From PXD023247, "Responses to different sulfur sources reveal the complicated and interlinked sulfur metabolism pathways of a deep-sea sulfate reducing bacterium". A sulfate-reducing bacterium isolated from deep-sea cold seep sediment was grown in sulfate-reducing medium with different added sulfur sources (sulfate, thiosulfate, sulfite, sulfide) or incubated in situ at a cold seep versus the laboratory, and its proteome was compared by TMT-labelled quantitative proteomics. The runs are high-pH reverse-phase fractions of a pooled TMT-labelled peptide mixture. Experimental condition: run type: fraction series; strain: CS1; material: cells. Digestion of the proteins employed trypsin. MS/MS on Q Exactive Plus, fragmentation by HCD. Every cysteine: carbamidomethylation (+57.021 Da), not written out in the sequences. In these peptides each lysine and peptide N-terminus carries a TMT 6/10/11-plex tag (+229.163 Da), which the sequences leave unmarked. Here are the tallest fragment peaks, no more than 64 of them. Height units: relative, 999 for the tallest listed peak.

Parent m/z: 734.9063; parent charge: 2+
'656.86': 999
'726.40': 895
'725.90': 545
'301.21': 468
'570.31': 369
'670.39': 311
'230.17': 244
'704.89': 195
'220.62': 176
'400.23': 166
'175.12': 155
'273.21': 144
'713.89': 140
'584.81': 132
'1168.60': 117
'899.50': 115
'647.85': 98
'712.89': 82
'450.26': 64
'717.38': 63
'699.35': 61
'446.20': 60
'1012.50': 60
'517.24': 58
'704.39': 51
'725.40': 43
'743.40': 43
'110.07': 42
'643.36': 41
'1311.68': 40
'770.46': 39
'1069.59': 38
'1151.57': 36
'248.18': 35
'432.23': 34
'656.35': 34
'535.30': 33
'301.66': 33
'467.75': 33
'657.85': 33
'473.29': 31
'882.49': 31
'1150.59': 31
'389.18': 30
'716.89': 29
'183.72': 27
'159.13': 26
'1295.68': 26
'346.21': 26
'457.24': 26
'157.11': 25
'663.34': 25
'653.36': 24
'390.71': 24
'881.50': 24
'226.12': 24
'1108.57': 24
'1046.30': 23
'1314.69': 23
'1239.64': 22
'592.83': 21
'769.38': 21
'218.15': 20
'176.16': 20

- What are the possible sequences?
  APGDETIRPQR
Confidence: highly likely

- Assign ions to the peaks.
  726.40: precursor-17^2, 725.90: precursor-18^2, 301.21: b1, 570.31: b4, 230.17: tag ion, 400.23: y3, 175.12: y1, 273.21: a1, 584.81: y10^2, 1168.60: y10, 899.50: y7, 647.85: b10^2, 450.26: y7^2, 699.35: b5, 770.46: y6, 1069.59: b8, 1151.57: y10-17, 535.30: b8^2, 882.49: y7-17, 1150.59: y10-18, 157.11: y1-18, 881.50: y7-18, 226.12: int. PQ

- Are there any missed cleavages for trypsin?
  No, none.

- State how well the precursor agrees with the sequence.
  The theoretical value, m/z 734.9071, yields a relative error of -1.1 ppm.

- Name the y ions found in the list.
  y1, y3, y6, y7 and y10.